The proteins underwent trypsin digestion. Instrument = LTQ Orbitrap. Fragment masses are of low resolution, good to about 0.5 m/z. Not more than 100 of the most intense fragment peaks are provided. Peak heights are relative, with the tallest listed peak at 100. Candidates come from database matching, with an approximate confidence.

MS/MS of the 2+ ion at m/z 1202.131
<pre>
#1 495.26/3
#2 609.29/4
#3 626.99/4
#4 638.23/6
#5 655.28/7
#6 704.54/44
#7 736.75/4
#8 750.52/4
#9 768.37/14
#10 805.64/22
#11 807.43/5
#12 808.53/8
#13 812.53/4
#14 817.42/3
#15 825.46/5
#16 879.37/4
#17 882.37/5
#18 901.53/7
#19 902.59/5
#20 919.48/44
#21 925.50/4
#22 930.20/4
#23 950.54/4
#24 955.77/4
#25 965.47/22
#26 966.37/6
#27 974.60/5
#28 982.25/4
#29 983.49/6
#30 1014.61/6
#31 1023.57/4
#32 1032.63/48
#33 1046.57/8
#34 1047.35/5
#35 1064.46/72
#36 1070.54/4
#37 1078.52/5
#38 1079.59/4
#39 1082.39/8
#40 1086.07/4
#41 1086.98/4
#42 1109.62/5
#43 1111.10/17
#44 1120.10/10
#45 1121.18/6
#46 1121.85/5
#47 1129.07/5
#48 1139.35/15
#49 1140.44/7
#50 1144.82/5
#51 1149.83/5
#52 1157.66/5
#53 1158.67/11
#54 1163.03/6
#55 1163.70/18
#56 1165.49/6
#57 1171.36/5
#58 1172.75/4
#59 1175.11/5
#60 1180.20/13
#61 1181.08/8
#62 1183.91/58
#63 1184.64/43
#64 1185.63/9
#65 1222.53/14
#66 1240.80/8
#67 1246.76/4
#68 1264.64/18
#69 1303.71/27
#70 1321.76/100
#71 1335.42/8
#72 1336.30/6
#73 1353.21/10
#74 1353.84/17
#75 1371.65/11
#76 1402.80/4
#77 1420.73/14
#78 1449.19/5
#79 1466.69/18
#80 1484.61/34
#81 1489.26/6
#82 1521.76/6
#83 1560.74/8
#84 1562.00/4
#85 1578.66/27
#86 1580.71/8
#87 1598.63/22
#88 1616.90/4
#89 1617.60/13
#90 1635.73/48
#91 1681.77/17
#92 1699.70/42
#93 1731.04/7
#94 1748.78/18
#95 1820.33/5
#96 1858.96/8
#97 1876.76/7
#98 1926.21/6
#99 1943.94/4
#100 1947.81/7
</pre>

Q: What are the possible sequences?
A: NDLIAGAIGGTVGTMLNTPFDVVK
Confidence: 0.99

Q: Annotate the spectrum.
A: b7-NH3 = 638.23; b7 = 655.28; y6 = 704.54; b8-H2O = 750.52; b8 = 768.37; y7 = 805.64; b9-H2O = 807.43; b9-NH3 = 808.53; b9 = 825.46; b10 = 882.37; y8 = 919.48; b11-H2O = 965.47; y20²⁺ = 974.60; b11 = 983.49; y9-H2O = 1014.61; y9 = 1032.63; b12-H2O = 1064.46; b12 = 1082.39; b13 = 1139.35; b13 M+1 = 1140.44; y10 = 1163.70; b14-H2O = 1222.53; b14 = 1240.80; y11-H2O = 1246.76; y11 = 1264.64; y12-H2O = 1303.71; y12 = 1321.76; b15-H2O = 1353.84; b15 = 1371.65; y13-H2O = 1402.80; y13 = 1420.73; b16-H2O = 1466.69; b16 = 1484.61; y14 = 1521.76; y15-H2O = 1560.74; y15 = 1578.66; b17-H2O = 1580.71; b17 = 1598.63; y16 = 1635.73; b18-H2O = 1681.77; b18 = 1699.70; y17-H2O = 1731.04; y17 = 1748.78; y19-H2O = 1858.96; b20 = 1943.94